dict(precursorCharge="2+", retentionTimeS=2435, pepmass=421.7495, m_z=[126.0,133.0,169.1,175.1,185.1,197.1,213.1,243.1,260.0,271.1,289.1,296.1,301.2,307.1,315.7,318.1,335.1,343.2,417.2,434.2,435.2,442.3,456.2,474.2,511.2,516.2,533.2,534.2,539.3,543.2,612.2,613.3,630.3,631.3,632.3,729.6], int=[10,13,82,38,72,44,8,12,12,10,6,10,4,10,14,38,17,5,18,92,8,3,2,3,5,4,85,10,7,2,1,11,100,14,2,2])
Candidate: IVPVVC(cam)R - near certain, 99%
Formula: C37H67N11O9S | Precursor mass error: +0.1 ppm | Explained intensity: 68% | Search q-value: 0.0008 | From protein: Milk fat globule EGF and factor V/VIII domain-containing b (mfge8b, A0A2R8QFX4) | Precursor neutral mass: 841.484 Da | Stretches of unproven order: I1-V2
Labelled peaks:
175.1	y1
335.1	y2
434.2	y3
533.2	y4
630.3	y5
315.7	y5^2
213.1	b2
318.1	y2-17
417.2	y3-17
516.2	y4-17
613.3	y5-17
185.1	a2
435.2	y3 isotope
534.2	y4 isotope
631.3	y5 isotope

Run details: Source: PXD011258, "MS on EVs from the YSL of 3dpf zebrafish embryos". Sample organism: Danio rerio. Cleaved with trypsin. MS/MS on LTQ Orbitrap, fragmentation by HCD. Fragment tolerance: 0.5 m/z.